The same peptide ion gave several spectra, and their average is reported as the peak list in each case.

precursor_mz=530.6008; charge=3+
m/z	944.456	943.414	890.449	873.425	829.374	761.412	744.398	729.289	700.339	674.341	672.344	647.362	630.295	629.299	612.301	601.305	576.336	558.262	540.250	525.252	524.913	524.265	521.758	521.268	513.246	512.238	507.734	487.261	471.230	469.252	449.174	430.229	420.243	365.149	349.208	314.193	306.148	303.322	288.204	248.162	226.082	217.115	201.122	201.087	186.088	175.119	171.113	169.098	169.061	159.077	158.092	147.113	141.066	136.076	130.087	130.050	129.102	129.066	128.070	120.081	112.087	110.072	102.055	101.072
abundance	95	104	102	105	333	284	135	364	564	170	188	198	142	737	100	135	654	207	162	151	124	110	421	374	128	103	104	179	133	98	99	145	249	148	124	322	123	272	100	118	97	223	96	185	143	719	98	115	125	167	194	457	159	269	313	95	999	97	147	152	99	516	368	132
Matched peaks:
147.11	y1
248.16	y2
349.21	y3
420.24	y4
576.34	y6
647.36	y7
761.41	y8
890.45	y9
136.08	b2^2
471.23	b4
558.26	b5
629.30	b6
700.34	b7
829.37	b8
943.41	b9
507.73	b10^2
129.10	y1-18
130.09	y1-17
744.40	y8-17
873.43	y9-17
944.46	y10-17
540.25	b5-18
306.15	b6-18^2
612.30	b13-18^2
314.19	a3
601.31	a6
672.34	a7
524.91	precursor-17^3
101.07	int AG-28
129.07	int AG
141.07	int SA-18
158.09	int NA-28
159.08	int SA
171.11	int VA
186.09	int NA
201.09	int AE
102.06	imm. E
112.09	imm. R-17
525.25	precursor-17^3 M+1
630.30	b6 M+1
Best candidate: RNAESAAENAGVATTK, firm
Calculated mass: 1588.7805 Da
Backbone bonds with an ion: 12 of 15
Residues the ladder does not order: R1-N2, A3-E4, G11-V12

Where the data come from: The specimen is from Escherichia coli. The technique used to fragment the peptides was HCD.